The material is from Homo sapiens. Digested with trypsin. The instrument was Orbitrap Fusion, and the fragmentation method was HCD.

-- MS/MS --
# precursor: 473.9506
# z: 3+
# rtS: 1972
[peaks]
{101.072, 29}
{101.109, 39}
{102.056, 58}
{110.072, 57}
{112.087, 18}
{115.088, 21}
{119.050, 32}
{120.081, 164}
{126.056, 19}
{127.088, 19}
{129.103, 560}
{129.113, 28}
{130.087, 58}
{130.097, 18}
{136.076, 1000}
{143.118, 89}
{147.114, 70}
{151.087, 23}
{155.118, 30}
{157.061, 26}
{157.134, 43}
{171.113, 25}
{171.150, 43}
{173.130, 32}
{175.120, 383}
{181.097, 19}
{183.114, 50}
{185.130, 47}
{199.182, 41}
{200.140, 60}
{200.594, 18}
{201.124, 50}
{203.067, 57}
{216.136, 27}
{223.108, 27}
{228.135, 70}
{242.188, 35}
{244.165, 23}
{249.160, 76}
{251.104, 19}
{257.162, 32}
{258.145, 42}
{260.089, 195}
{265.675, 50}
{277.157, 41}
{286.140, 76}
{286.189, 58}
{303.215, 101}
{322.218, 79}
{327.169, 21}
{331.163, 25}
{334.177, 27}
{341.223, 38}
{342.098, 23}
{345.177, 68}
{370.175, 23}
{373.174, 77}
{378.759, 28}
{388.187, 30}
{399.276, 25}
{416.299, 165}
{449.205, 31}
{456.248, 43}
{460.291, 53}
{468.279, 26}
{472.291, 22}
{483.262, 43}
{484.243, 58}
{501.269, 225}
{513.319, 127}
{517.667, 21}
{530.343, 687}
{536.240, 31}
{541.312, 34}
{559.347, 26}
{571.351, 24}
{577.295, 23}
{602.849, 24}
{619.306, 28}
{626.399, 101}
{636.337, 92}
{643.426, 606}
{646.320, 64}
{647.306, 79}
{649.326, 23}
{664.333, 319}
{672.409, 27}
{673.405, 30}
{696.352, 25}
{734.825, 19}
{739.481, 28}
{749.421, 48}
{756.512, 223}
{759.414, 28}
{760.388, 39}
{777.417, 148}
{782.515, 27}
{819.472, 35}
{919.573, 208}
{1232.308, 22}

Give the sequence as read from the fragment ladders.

Neutral precursor mass: 1418.830 Da, from m/z 473.9506 at charge 3+.

The y ions, taken from the C-terminus, build up from water plus a proton (19.018):
y1 175.120: +156.102 = R
y2 303.215: +128.095 = K
y3 416.299: +113.084 = L/I
y4 530.343: +114.044 = N
y5 643.426: +113.083 = L/I
y6 756.512: +113.086 = L/I
y7 919.573: +163.061 = Y
Taking the last y ion from MH+ leaves 500.26 = a gap (residues unknown)

b ions: N-terminus first, starting mass one proton (1.007):
b2 216.136: +215.129 = maybe K + S; order not shown
b3 331.163: +115.027 = D
b4 388.187: +57.024 = G
b5 501.269: +113.082 = L/I
b6 664.333: +163.064 = Y
b7 777.417: +113.084 = L/I

Putting the steps together: <215.129>DGLYLLNLKR. This is not a full sequence. Mass does not tell L from I, so L stands for either.

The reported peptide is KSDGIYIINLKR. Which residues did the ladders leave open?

215.129 Da is KS, whose residues add up to 215.127.
The peptide's calculated mass is 1418.825 Da.

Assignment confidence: secure, 99%
Annotated peaks:
a(1)+	101.109
R-NH3 immonium	112.087
R immonium	129.113
Y immonium	136.076
int GI-CO	143.118
int GI	171.113
y(1)+	175.120
y(3)-NH3++	200.140
int SD	203.067
b(2)+	216.136
int IN	228.135
int LK	242.188
int IY-CO	249.160
y(4)-NH3++	257.162
int SDG	260.089
y(4)++	265.675
int IY	277.157
int DGI	286.140
y(2)-NH3+	286.189
y(2)+	303.215
y(5)++	322.218
b(3)+	331.163
int GIY	334.177
b(4)-H2O+	370.175
int SDGI	373.174
y(6)++	378.759
b(4)+	388.187
y(3)-NH3+	399.276
y(3)+	416.299
int DGIY	449.205
y(7)++	460.291
p-NH3+++	468.279
b(5)-H2O+	483.262
b(5)-NH3+	484.243
b(5)+	501.269
y(4)-NH3+	513.319
y(4)+	530.343
y(5)-NH3+	626.399
a(6)+	636.337
y(5)+	643.426
b(6)-H2O+	646.320
b(6)-NH3+	647.306
b(6)+	664.333
y(6)-NH3+	739.481
a(7)+	749.421
y(6)+	756.512
b(7)-H2O+	759.414
b(7)-NH3+	760.388
b(7)+	777.417
y(7)+	919.573